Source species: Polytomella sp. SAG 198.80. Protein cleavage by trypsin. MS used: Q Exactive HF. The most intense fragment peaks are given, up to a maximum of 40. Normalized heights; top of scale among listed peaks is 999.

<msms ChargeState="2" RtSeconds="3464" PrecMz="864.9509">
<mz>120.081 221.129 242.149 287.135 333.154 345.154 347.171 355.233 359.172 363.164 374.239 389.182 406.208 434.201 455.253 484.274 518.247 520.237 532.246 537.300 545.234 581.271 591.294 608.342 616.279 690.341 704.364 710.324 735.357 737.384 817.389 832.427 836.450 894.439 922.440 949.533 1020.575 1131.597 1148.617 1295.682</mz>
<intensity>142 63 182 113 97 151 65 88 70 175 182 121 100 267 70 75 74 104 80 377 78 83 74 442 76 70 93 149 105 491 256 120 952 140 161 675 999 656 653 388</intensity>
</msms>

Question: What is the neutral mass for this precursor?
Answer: A neutral mass of 1727.887 Da follows from (m/z − 1.00728) × 2.

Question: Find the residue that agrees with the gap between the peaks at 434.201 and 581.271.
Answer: The spacing comes out at 147.070. That corresponds to phenylalanine (F), residue mass 147.068.

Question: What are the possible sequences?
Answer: FTNAFQAIVEAYGVAK, 0.99

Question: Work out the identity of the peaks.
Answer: 1020.575 (y10); 836.450 (y8); 949.533 (y9); 1131.597 (y11-17); 1148.617 (y11); 737.384 (y7); 608.342 (y6); 1295.682 (y12); 537.300 (y5); 434.201 (b4); 374.239 (y4); 363.164 (b3); 345.154 (b3-18); 120.081 (immonium F); 287.135 (int TNA); 406.208 (a4); 333.154 (int NAF); 581.271 (b5); 347.171 (int AFQ); 221.129 (a2)

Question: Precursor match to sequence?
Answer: By calculation the m/z is 864.9514, which means an error of -0.6 ppm.